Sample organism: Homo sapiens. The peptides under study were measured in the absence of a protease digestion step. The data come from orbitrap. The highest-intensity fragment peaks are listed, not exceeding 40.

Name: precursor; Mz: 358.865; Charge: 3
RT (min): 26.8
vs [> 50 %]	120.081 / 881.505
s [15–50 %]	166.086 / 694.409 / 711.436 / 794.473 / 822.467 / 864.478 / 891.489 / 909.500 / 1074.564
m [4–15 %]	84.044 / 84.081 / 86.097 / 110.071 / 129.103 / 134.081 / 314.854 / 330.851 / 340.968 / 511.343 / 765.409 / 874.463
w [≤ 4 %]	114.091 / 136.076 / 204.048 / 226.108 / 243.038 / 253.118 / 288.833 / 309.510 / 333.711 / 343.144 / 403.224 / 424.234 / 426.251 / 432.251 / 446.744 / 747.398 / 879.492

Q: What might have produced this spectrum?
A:
- VQRRPGQSF: 99%

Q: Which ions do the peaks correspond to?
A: 881.505 [a8] | 120.081 [Imm-F] | 822.467 [b7] | 794.473 [a7] | 891.489 [b8-H2O] | 166.086 [y1] | 909.500 [b8] | 694.409 [b6] | 84.044 [Imm-Q-NH3] | 253.118 [y2] | 403.224 [b7-NH3++] | 446.744 [b8-NH3++]

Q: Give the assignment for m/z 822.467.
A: At m/z 822.467: b7, corresponding to the first 7 residues (VQRRPGQ), charge 1+.

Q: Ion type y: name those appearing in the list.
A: y1 and y2.

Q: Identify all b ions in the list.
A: b6, b7 and b8.

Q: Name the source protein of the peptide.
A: Pumilio homolog 1 (PUM1, Q14671), residues 190 to 198.